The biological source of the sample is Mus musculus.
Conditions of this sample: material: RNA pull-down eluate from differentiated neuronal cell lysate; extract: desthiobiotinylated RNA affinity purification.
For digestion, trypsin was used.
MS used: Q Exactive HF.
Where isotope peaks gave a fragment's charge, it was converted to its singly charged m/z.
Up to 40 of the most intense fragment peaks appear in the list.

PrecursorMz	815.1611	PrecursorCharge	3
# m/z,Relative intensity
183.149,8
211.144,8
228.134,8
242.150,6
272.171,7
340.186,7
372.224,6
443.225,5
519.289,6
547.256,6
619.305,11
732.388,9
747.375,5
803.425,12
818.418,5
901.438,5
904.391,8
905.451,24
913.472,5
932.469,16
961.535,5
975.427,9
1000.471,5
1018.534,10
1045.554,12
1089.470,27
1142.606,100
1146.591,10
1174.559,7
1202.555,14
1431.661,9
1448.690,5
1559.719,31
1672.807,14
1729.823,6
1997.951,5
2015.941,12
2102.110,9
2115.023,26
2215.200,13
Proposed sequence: QLGLQLPLKTKAFFLLDGILSK (toss-up, 60%)
Peaks accounted for: b_2 = 242.150